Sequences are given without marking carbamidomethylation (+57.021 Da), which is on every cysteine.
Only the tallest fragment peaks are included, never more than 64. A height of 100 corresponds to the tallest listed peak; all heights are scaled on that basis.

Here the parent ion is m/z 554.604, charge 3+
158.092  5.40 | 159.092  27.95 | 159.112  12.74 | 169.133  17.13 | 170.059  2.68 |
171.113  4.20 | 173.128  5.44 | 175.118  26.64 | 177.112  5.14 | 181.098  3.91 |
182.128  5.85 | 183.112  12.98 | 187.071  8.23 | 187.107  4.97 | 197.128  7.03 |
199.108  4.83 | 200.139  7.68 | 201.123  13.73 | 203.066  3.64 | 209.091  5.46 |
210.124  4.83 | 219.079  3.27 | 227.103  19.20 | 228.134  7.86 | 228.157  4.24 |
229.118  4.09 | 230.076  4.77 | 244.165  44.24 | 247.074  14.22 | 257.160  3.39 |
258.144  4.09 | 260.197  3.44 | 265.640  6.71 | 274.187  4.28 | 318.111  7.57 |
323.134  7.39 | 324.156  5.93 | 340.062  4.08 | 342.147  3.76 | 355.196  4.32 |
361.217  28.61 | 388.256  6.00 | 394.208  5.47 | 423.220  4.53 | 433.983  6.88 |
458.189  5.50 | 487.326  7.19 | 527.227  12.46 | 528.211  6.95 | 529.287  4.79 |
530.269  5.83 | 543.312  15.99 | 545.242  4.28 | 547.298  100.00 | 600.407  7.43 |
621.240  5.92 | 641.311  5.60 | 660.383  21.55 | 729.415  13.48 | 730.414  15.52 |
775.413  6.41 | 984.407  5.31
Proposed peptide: QVMGELDNDIWSVR (99%)
PTMs: none | Chemical formula: C71H112N20O24S | Calculated mass: 1660.7879 Da | Explained intensity: 55% | Bonds covered: 8 of 13 | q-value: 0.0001 | Taxon: Pseudomonas aeruginosa | Neutral mass: 1660.790 Da | Residues whose order the peaks leave open: Q1-V2, M3-E5, L6-N8
Assignments: y1-NH3 = 158.092; imm(W) = 159.092; int(SV-CO) = 159.112; y1 = 175.118; int(GE) = 187.071; int(SV) = 187.107; a2 = 200.139; int(LD-CO) = 201.123; b2-H2O = 210.124; b2 = 228.134; int(LD) = 229.118; int(DN) = 230.076; y2-NH3 = 257.160; y4-NH3(2+) = 265.640; y2 = 274.187; int(MGE) = 318.111; b3-NH3 = 342.147; y3 = 361.217; int(LDND) = 458.189; b5-H2O = 527.227; b5-NH3 = 528.211; y4-H2O = 529.287; y4-NH3 = 530.269; b5 = 545.242; y4 = 547.298; y5 = 660.383; y6 = 775.413; b9-H2O = 984.407

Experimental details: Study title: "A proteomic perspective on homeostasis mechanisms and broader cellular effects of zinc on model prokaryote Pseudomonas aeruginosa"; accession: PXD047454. Origin (species): Pseudomonas aeruginosa PAO1. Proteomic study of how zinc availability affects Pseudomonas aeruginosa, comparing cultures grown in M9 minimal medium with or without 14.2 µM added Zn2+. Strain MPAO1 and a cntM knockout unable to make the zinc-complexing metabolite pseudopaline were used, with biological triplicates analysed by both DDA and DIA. Protease: trypsin. These spectra were measured on Q Exactive.